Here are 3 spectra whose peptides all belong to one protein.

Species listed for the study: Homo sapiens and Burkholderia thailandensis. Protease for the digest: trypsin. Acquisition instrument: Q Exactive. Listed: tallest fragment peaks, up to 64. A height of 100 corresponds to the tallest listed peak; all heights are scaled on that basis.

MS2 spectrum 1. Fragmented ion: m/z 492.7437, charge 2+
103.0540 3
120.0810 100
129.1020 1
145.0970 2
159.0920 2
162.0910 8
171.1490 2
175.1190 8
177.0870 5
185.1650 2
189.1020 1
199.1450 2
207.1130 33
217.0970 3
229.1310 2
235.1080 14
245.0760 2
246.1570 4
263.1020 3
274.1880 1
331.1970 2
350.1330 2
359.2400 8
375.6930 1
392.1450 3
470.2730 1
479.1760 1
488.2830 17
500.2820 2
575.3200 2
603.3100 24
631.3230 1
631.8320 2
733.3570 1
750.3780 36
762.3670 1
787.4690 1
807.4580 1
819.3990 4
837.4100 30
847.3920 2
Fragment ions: [(175.12, "y1"), (246.16, "y2"), (359.24, "y3"), (488.28, "y4"), (603.31, "y5"), (750.38, "y6"), (375.69, "y6 2+"), (837.41, "y7"), (235.11, "b2"), (229.13, "y2-NH3"), (470.27, "y4-H2O"), (733.36, "y6-NH3"), (819.40, "y7-H2O"), (217.10, "b2-H2O"), (207.11, "a2"), (245.08, "internal DE"), (263.10, "internal FD"), (350.13, "internal SFD"), (392.15, "internal FDE"), (479.18, "internal SFDE"), (120.08, "imm(F)")]
Peptide: FSFDEIAR, confident

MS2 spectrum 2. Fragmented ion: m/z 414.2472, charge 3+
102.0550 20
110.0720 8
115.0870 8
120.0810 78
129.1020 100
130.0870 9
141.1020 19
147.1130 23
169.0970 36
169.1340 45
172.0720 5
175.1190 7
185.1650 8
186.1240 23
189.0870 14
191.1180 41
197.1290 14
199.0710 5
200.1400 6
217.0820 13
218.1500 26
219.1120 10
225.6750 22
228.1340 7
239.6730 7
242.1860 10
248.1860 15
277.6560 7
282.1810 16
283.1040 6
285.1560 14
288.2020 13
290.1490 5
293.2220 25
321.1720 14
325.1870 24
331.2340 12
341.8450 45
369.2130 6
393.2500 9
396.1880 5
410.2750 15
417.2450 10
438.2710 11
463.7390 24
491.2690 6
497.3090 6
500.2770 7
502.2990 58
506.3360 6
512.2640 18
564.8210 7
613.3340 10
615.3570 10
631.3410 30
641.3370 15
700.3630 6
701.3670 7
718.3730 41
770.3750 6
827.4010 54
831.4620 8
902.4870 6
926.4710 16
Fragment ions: [(147.11, "y1"), (218.15, "y2"), (331.23, "y3"), (502.30, "y5"), (631.34, "y6"), (718.37, "y7"), (831.46, "y8"), (902.49, "y9"), (500.28, "y10 2+"), (242.19, "b2"), (410.28, "b4"), (129.10, "y1-H2O"), (130.09, "y1-NH3"), (200.14, "y2-H2O"), (613.33, "y6-H2O"), (700.36, "y7-H2O"), (491.27, "y10-H2O 2+"), (393.25, "b4-NH3"), (197.13, "b4-NH3 2+"), (506.34, "b5-NH3"), (282.18, "internal PAL"), (285.16, "internal GNL"), (369.21, "internal PALS"), (102.06, "imm(E)")]
Peptide: LKPALSEGNLAK, confident

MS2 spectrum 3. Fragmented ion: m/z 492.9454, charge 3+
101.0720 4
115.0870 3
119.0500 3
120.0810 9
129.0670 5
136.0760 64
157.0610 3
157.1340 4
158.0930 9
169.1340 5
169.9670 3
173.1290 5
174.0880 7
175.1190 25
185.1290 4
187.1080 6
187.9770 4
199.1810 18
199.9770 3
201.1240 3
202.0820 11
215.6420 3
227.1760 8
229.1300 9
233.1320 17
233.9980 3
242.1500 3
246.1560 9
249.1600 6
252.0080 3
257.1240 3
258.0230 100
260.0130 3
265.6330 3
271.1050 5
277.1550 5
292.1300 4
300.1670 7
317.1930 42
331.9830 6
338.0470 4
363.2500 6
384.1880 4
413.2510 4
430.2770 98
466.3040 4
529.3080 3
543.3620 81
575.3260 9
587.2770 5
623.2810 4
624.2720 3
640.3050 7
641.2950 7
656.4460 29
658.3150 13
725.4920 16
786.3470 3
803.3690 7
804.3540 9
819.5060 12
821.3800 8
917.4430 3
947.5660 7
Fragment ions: [(175.12, "y1"), (246.16, "y2"), (317.19, "y3"), (430.28, "y4"), (215.64, "y4 2+"), (543.36, "y5"), (656.45, "y6"), (819.51, "y7"), (947.57, "y9"), (202.08, "b2"), (587.28, "b6"), (658.32, "b7"), (821.38, "b8"), (158.09, "y1-NH3"), (229.13, "y2-NH3"), (300.17, "y3-NH3"), (413.25, "y4-NH3"), (271.11, "b3-H2O"), (384.19, "b4-H2O"), (640.31, "b7-H2O"), (641.30, "b7-NH3"), (803.37, "b8-H2O"), (804.35, "b8-NH3"), (917.44, "b9-NH3"), (174.09, "a2"), (129.07, "internal GA"), (157.13, "internal IA-CO"), (173.13, "internal SL-CO"), (185.13, "internal IA"), (199.18, "internal LI-CO"), (201.12, "internal SL"), (227.18, "internal LI"), (242.15, "internal LQ"), (249.16, "internal YL-CO"), (257.12, "internal QGA"), (277.16, "internal YL"), (292.13, "internal GAY"), (101.07, "imm(Q)"), (136.08, "imm(Y)")]
Peptide: NSSLQGAYLIIAAR, confident

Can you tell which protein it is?
Putative NADH dehydrogenase/NAD(P)H nitroreductase C7S16_4427 (C7S16_4427, A0AAW9CN76, Burkholderia thailandensis).

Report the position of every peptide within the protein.
LKPALSEGNLAK (64-75), NSSLQGAYLIIAAR (122-135), FSFDEIAR (185-192).

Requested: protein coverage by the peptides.
Residue count: 34 covered of 194 total (18%).